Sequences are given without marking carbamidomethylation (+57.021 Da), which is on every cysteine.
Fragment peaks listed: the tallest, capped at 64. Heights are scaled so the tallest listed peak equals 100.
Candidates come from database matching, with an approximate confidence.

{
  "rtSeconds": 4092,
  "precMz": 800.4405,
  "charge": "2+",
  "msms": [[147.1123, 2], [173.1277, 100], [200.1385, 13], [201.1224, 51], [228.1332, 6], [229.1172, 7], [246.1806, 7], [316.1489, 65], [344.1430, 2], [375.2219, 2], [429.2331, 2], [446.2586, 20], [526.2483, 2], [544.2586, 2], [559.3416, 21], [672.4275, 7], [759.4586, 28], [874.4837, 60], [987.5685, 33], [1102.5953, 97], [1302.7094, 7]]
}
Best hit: NRNLDLDSIIAEVK - 0.99
Chemical formula: C68H118N20O24 | Calculated monoisotopic mass: 1598.8628 Da | Error: +2.3 ppm | Share of listed intensity explained: 98% | Bonds covered: 10 of 13 | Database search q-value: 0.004 | Measured neutral mass: 1598.866 Da | Peptide ends: one end was not made by the enzyme | Residues the ladder does not order: N1-L4
Explained peaks:
* 173.1277 = internal-SI-CO
* 1102.5953 = y10
* 316.1489 = internal-LDS
* 874.4837 = y8
* 201.1224 = internal-SI
* 987.5685 = y9
* 759.4586 = y7
* 559.3416 = y5
* 446.2586 = y4
* 200.1385 = internal-NL-CO
* 229.1172 = internal-LD
* 672.4275 = y6
* 246.1806 = y2
* 228.1332 = internal-NL
* 429.2331 = y4-NH3
* 147.1123 = y1
* 344.1430 = internal-DLD
* 375.2219 = y3

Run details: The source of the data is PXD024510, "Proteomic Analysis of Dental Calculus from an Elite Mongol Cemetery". Sample: Homo sapiens. Conditions of this sample: material: dental calculus (archaeological); extract: SP3 protein extraction, trypsin digest. Digestion protease: trypsin. Instrument: Q Exactive.